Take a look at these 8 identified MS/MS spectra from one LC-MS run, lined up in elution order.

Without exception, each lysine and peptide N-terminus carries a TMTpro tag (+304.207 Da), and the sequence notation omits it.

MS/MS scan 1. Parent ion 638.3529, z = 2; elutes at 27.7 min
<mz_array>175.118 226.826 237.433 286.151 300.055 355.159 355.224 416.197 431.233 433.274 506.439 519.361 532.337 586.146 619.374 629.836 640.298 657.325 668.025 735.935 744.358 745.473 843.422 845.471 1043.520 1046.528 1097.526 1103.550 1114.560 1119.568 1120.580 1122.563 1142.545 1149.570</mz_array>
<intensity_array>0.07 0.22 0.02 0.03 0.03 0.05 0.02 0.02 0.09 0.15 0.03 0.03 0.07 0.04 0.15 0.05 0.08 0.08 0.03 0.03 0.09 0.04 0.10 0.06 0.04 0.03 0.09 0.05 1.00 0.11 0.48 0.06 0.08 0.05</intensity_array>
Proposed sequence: QVSPEQQR, secure
Monoisotopic mass: 1274.6904 Da | Organism: Bdellovibrio bacteriovorus
Fragment ions:
175.118	y1 +R
431.233	y3 +QQ
657.325	y5 +PE
744.358	y6 +S
843.422	y7 +V
433.274	b1 +Q
532.337	b2 +V
619.374	b3 +S
845.471	b5 +PE
286.151	y2-NH3
640.298	y5-NH3
629.836	prec-NH3++
355.159	int PEQ

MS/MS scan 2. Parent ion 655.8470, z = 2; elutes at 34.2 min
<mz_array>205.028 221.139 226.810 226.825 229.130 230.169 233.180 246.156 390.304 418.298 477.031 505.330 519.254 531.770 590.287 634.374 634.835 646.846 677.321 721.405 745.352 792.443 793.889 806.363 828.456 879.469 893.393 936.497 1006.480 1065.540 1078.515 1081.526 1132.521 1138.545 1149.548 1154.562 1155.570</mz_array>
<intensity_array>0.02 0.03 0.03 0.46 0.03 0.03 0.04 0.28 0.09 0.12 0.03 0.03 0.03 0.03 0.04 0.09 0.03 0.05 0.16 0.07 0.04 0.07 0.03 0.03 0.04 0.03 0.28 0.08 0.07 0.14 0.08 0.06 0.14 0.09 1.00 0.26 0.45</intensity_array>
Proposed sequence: ISESASGEAR, secure
Monoisotopic mass: 1309.6798 Da | Organism: Bdellovibrio bacteriovorus
Fragment ions:
246.156	y2 +AR
519.254	y5 +SGE
590.287	y6 +A
677.321	y7 +S
806.363	y8 +E
893.393	y9 +S
418.298	b1 +I
505.330	b2 +S
634.374	b3 +E
721.405	b4 +S
792.443	b5 +A
879.469	b6 +S
936.497	b7 +G
1065.540	b8 +E
229.130	y2-NH3
390.304	a1
646.846	prec-H2O++

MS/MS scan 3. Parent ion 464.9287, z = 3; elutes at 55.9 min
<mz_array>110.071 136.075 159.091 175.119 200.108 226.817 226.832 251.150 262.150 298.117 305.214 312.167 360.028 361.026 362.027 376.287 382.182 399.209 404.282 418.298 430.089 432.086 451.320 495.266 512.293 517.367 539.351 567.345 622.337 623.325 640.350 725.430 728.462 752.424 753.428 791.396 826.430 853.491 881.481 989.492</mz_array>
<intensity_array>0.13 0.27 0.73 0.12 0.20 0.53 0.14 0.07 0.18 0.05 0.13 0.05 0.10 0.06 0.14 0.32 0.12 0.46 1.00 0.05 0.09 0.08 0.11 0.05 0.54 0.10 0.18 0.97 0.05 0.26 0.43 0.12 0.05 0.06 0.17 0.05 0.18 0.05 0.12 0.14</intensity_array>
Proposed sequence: VYWQLHSR, secure
Monoisotopic mass: 1391.7635 Da | Organism: Bdellovibrio bacteriovorus
Fragment ions:
175.119	y1 +R
262.150	y2 +S
399.209	y3 +H
200.108	y3++
512.293	y4 +L
640.350	y5 +Q
826.430	y6 +W
989.492	y7 +Y
404.282	b1 +V
567.345	b2 +Y
753.428	b3 +W
881.481	b4 +Q
382.182	y3-NH3
495.266	y4-NH3
622.337	y5-H2O
623.325	y5-NH3
312.167	y5-NH3++
376.287	a1
539.351	a2
725.430	a3
853.491	a4
251.150	int LH
110.071	H immonium
136.075	Y immonium
159.091	W immonium
305.214	whole tag

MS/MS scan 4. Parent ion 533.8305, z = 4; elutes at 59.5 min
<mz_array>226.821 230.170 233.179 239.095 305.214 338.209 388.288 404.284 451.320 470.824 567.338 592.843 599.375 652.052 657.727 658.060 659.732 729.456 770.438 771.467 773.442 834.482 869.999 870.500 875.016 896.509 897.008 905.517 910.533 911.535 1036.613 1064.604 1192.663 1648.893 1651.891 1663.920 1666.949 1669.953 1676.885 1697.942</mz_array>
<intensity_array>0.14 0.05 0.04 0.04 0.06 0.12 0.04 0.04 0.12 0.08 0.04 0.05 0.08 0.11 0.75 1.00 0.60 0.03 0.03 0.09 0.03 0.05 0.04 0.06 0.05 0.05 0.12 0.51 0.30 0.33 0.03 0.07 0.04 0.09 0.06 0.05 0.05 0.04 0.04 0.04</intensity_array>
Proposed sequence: VRDLFEQGKK, probable
Monoisotopic mass: 2131.2935 Da | Organism: Bdellovibrio bacteriovorus
Fragment ions:
451.320	y1 +K
470.824	y3++ +GK
599.375	y5++ +EQ
729.456	y7++ +LF
404.284	b1 +V
338.209	b3++ +RD
1064.604	b6 +LFE
1192.663	b7 +Q
771.467	b4-NH3
1036.613	a6
305.214	whole tag

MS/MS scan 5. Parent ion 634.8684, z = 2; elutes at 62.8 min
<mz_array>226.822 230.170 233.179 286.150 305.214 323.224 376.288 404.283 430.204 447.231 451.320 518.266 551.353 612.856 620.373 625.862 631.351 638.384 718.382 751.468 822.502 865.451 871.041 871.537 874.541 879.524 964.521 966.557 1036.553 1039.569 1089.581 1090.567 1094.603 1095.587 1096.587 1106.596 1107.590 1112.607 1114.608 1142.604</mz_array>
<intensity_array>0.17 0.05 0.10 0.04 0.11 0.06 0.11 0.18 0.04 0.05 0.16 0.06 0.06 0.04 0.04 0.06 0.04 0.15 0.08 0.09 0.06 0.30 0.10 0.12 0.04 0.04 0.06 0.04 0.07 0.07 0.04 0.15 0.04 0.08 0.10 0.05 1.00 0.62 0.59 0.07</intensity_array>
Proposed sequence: VFSIAGSGAR, secure
Monoisotopic mass: 1267.7209 Da | Organism: Bdellovibrio bacteriovorus
Fragment ions:
447.231	y5
518.266	y6 +A
631.351	y7 +I
718.382	y8 +S
865.451	y9 +F
404.283	b1 +V
551.353	b2 +F
638.384	b3 +S
751.468	b4 +I
822.502	b5 +A
879.524	b6 +G
966.557	b7 +S
1094.603	b9 +GA
286.150	y3-NH3
430.204	y5-NH3
620.373	b3-H2O
376.288	a1
625.862	prec-H2O++
305.214	whole tag

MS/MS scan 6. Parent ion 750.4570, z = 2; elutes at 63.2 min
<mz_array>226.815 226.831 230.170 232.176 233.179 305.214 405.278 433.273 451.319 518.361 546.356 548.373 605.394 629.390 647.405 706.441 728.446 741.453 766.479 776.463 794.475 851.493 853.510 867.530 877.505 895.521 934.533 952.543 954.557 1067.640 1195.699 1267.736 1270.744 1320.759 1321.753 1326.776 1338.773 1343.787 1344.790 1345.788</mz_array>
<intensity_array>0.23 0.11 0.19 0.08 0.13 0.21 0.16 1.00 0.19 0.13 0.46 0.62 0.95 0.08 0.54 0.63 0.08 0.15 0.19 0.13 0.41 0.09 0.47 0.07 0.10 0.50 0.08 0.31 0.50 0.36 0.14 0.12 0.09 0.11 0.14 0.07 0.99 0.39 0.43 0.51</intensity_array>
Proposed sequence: QLTFTGPK, secure
Monoisotopic mass: 1498.9005 Da | Organism: Bdellovibrio bacteriovorus
Fragment ions:
451.319	y1 +K
548.373	y2 +P
605.394	y3 +G
706.441	y4 +T
853.510	y5 +F
954.557	y6 +T
1067.640	y7 +L
433.273	b1 +Q
546.356	b2 +L
647.405	b3 +T
794.475	b4 +F
895.521	b5 +T
952.543	b6 +G
629.390	b3-H2O
776.463	b4-H2O
877.505	b5-H2O
934.533	b6-H2O
405.278	a1
518.361	a2
766.479	a4
867.530	a5
741.453	prec-H2O++
305.214	whole tag

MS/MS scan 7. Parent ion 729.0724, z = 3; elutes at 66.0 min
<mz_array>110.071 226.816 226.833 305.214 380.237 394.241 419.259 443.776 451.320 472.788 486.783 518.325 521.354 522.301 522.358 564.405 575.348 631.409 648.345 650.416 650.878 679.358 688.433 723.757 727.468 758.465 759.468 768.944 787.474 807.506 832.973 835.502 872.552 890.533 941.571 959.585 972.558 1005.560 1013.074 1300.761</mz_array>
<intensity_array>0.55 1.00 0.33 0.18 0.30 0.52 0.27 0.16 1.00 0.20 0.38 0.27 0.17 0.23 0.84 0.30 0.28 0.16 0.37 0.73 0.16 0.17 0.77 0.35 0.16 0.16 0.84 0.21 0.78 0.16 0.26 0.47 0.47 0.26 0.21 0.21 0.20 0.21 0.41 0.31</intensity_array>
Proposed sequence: NVLGFHAHDYYLK, secure
Monoisotopic mass: 2184.1977 Da | Organism: Bdellovibrio bacteriovorus
Fragment ions:
451.320	y1 +K
564.405	y2 +L
727.468	y3 +Y
890.533	y4 +Y
1005.560	y5 +D
419.259	b1 +N
518.325	b2 +V
631.409	b3 +L
688.433	b4 +G
835.502	b5 +F
972.558	b6 +H
486.783	b6++
522.301	b7++ +A
648.345	b9++ +HD
807.506	a5
110.071	H immonium
305.214	whole tag
Likely interfering peptide: NVGIAISLNNVHQAK/3 at m/z 729.43, with y2 522.358, b3 575.348, y3 650.416, b5 759.468, y4 787.474, b6 872.552, b7 959.585, b10 1300.761

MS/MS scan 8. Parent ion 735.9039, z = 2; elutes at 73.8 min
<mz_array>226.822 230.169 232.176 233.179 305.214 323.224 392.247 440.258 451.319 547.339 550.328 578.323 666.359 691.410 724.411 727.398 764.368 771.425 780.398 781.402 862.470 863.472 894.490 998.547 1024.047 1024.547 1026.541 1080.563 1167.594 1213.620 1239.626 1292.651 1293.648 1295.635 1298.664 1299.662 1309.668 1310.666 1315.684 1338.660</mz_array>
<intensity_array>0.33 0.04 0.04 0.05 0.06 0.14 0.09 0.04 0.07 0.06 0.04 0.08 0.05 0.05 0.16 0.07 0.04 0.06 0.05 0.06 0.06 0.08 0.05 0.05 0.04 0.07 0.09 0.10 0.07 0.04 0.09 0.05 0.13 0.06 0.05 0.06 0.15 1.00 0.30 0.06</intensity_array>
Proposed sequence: SWINGYLSAR, probable
Monoisotopic mass: 1469.7952 Da | Organism: Bdellovibrio bacteriovorus
Fragment ions:
666.359	y6
780.398	y7 +N
392.247	b1 +S
578.323	b2 +W
691.410	b3 +I
862.470	b5 +NG
550.328	a2
727.398	prec-NH3++
305.214	whole tag

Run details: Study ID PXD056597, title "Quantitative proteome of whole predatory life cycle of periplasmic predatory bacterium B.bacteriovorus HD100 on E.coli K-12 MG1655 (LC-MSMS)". Source organism: Bdellovibrio bacteriovorus HD100. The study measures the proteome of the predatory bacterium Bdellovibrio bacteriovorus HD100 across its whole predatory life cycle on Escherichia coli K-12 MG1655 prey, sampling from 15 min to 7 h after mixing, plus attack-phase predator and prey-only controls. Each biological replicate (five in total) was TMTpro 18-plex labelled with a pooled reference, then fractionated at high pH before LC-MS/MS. Recorded for this sample: strain: HD100 and K-12 MG1655; material: cell pellet; genotype: wild type; medium: Ca/HEPES buffer. The digest was prepared with trypsin. For these measurements the instrument was Orbitrap Fusion Lumos.